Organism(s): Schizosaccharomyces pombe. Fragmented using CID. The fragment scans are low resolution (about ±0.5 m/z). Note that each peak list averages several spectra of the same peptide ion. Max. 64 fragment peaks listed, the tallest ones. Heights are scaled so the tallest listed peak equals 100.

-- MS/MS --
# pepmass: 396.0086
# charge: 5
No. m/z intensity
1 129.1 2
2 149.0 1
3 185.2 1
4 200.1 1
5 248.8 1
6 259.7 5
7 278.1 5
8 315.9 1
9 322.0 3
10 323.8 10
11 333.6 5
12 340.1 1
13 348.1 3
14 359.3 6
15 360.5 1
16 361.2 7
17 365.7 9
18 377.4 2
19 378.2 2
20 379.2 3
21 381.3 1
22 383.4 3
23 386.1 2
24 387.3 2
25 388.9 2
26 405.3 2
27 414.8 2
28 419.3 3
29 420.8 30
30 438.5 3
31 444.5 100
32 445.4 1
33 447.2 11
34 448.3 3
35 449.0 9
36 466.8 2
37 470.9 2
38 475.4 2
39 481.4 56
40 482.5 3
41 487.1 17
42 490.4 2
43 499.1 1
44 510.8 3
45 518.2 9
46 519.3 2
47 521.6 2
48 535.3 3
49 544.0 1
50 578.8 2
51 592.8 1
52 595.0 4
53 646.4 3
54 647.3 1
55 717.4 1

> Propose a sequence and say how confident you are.
IAYVAQAAFTHLGHHPDK
P(correct): 0.99

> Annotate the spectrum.
- y12 3+, 444.5
- y11 3+, 420.8
- y13 3+, 487.1
- b4, 447.2
- b6 2+, 323.8
- b5, 518.2
- y10 2+, 595.0
- b4 isotope, 448.3
- b6, 646.4
- b5 isotope, 519.3
- b6 isotope, 647.3

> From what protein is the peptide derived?
Elongation factor 3 (tef3, O94489), residues 739 to 756.

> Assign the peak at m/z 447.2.
The peak at m/z 447.2 is assigned to b4, which represents the first 4 residues (IAYV), charge 1+.

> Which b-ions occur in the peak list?
b4, b5 and b6.

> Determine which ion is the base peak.
The ion y12 3+ accounts for m/z 444.5: the last 12 residues (AAFTHLGHHPDK), charge 3+.